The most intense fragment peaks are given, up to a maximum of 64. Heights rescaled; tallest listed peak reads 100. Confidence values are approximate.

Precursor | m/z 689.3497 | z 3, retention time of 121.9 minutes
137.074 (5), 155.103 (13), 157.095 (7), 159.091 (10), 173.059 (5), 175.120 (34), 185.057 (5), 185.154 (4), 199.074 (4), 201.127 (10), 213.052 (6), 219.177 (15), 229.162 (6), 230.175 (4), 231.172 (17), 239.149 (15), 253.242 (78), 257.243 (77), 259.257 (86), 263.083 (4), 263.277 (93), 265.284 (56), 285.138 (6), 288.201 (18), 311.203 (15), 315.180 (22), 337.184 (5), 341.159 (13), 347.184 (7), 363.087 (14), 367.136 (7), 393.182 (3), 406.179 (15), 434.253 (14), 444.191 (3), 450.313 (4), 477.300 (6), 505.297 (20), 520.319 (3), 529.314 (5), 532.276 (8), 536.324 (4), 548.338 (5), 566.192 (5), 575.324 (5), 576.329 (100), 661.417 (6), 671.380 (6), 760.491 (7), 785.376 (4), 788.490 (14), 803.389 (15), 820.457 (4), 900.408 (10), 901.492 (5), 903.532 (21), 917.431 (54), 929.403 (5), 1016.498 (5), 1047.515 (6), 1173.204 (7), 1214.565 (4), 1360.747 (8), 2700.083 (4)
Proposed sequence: [TMTpro]-EAALVDM[Oxidation]VNDGVEDLR - 99%
PTMs: a TMTpro tag on the N-terminus and oxidation on M7 | Formula: C80[13C]7H145N21[15N]2O32S | Calculated mass: 2065.0322 Da | Mass error: -2.4 ppm | Explained intensity: 30% | Cleavages seen: 10 of 15 | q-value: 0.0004 | Neutral mass: 2065.027 Da
Fragment matches:
* 175.12 = y(1)+
* 288.20 = y(2)+
* 434.25 = b(1)+
* 477.30 = a(2)+
* 505.30 = b(2)+
* 532.28 = y(4)+
* 548.34 = a(3)+
* 576.33 = b(3)+
* 760.49 = a(5)+
* 785.38 = y(7)-H2O+
* 788.49 = b(5)+
* 803.39 = y(7)+
* 900.41 = y(8)-NH3+
* 917.43 = y(8)+
* 1016.50 = y(9)+
* 1214.57 = y(11)-CH4SO+

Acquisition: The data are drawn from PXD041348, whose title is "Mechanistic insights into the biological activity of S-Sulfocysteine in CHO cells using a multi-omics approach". Organism: Cricetulus griseus. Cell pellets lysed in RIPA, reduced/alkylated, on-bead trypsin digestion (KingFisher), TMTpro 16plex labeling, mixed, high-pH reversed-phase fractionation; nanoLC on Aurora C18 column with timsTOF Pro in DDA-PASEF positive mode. Experimental condition: run type: fraction series; strain: CHO-K1 GS; material: cells; extract: tryptic peptides, high pH reversed-phase fraction; fraction: fraction 1. The digesting enzyme was trypsin. The spectra were recorded on timsTOF Pro.